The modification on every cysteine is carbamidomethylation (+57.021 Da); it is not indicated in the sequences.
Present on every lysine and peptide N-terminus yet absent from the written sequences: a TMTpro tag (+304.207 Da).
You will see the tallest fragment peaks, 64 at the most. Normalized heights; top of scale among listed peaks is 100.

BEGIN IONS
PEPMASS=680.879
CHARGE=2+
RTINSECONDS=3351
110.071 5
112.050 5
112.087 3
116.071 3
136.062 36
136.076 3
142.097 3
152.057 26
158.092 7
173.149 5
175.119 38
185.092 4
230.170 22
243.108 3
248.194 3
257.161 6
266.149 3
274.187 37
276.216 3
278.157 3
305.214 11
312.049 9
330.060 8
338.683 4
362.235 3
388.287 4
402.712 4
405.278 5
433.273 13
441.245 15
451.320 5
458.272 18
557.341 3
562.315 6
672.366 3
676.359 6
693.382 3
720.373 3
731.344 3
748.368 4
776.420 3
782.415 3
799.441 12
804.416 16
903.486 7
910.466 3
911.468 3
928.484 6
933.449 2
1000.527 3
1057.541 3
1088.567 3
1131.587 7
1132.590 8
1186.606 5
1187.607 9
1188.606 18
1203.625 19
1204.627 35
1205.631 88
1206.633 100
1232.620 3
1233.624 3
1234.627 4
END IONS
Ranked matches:
* QENQVPSVR | confident, 99%
Molecular formula: C51[13C]7H98N16[15N]2O19
Bond coverage: 7 of 8
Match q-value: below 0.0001
Protein match: Phosphorylase b kinase regulatory subunit alpha, skeletal muscle isoform (PHKA1, P46020)
Protein positions: 740-748
Protein's organism: Homo sapiens
Observed mass: 1359.743 Da
Peaks accounted for: 175.119: y1 | 274.187: y2 | 458.272: y4 | 557.341: y5 | 799.441: y7 | 928.484: y8 | 433.273: b1 | 562.315: b2 | 676.359: b3 | 804.416: b4 | 903.486: b5 | 158.092: y1-NH3 | 257.161: y2-NH3 | 441.245: y4-NH3 | 782.415: y7-NH3 | 910.466: y8-H2O | 405.278: a1 | 776.420: a4 | 672.366: parent-NH3(2+) | 112.087: immonium R-NH3 | 305.214: whole tag

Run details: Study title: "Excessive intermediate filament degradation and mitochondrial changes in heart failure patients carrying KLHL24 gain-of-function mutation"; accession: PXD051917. The sample comes from Homo sapiens. Protease for the digest: trypsin. MS instrument: Orbitrap Exploris 480 | fragmentation: HCD.